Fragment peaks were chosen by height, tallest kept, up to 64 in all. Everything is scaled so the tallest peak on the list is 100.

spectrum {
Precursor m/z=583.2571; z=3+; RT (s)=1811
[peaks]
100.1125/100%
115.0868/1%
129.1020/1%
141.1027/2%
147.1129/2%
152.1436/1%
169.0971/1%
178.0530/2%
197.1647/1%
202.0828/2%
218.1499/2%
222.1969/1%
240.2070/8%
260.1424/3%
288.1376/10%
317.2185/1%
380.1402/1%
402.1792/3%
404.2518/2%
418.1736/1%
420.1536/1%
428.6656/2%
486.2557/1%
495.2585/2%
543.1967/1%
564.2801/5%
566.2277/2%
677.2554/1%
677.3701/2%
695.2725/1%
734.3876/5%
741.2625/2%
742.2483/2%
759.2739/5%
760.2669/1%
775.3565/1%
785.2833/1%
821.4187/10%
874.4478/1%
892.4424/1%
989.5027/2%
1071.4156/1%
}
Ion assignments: {"y1 +K": 147.1129, "y2 +A": 218.1499, "y3 +V": 317.2185, "y4 +S": 404.2518, "y5 +C[Carbamidomethyl]": 564.2801, "y6 +L": 677.3701, "y7 +G": 734.3876, "y8 +S": 821.4187, "y10 +PA": 989.5027, "y10++": 495.2585, "b2 +SN": 202.0828, "b5 +M[Oxidation]GH": 543.1967, "b7 +SE": 759.2739, "b7++": 380.1402, "b8++ +P": 428.6656, "b11 +ASG": 1071.4156, "y1-H2O": 129.1020, "y9-H2O": 874.4478, "y10-H2O++": 486.2557, "b6-CH4SO": 566.2277, "b7-CH4SO": 695.2725, "b7-H2O": 741.2625, "b7-NH3": 742.2483, "b8-NH3++": 420.1536, "int SGLC[Carbamidomethyl]": 418.1736}
Suggested sequence: SNM[Oxidation]GHSEPASGLC[Carbamidomethyl]SVAK
Posterior probability: 0.90
Alternative assignments: none close
Mods: oxidation on M3 and carbamidomethylation on C13 | Monoisotopic mass: 1746.7665 Da | Error: -9.7 ppm | Share of listed intensity explained: 29% | Bonds covered: 12 of 16 | Order taken from the database: S1-N2, M3-H5, S6-E7

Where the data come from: The proteins underwent trypsin digestion. Spectra from Q Exactive, fragmentation method HCD.